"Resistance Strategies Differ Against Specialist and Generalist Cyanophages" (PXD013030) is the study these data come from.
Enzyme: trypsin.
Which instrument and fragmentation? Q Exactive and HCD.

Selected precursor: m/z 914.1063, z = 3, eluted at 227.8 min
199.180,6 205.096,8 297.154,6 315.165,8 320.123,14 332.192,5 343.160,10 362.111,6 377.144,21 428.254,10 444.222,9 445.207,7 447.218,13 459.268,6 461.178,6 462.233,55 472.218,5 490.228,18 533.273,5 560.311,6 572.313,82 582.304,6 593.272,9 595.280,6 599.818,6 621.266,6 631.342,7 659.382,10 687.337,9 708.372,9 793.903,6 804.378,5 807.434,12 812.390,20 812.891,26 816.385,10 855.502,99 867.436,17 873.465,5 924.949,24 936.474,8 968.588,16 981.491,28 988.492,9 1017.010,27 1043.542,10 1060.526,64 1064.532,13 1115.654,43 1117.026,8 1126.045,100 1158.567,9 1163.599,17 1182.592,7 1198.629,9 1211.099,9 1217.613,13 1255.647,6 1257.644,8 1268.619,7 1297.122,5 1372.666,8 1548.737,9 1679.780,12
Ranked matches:
1. FGDGIMSAIDFTLDVDKVEDPKGDR, medium, 70%
2. FGDGIMSAIDFTIDVDKVEDPKGDR, very low, 30%
The sequence fits with Ile and with Leu.
Peaks accounted for (first sequence): 205.096: b2, 320.123: b3, 343.160: internal GDGI, 377.144: b4, 462.233: a5, 472.218: b5-H2O, 490.228: b5, 572.313: y5, 593.272: a6, 621.266: b6, 687.337: y6, 793.903: y14++, 816.385: y7, 867.436: y15++, 924.949: y16++, 981.491: y17++, 1017.010: y18++, 1043.542: y9, 1060.526: y19++, 1126.045: y20++, 1158.567: y10, 1182.592: y21++, 1211.099: y22++, 1257.644: y11, 1268.619: y23++, 1297.122: y24++, 1372.666: y12